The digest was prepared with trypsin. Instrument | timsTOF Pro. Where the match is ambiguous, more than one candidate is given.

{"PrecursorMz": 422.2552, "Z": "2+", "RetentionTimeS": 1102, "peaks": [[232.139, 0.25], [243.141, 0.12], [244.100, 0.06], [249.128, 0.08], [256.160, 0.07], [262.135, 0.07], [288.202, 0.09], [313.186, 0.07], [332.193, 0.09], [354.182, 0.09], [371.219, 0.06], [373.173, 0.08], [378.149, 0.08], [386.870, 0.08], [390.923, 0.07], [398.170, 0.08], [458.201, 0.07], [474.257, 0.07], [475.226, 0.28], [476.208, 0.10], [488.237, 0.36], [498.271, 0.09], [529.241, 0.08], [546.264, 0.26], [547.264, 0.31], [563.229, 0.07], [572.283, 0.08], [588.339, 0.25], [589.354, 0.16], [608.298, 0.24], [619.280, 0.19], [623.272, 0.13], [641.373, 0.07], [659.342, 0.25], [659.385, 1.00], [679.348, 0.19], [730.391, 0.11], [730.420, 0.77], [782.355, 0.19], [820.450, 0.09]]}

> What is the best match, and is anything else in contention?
{"IAAGATALR": 0.99}

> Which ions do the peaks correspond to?
288.202 (y2); 588.339 (y6); 659.385 (y7); 730.420 (y8); 313.186 (b4); 641.373 (y7-H2O)

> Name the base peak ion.
The ion observed at m/z 659.385 is y7. It represents the last 7 residues (AGATALR), charge 1+.

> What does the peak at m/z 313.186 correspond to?
Ion b4 is the peak at m/z 313.186: the first 4 residues (IAAG), charge 1+.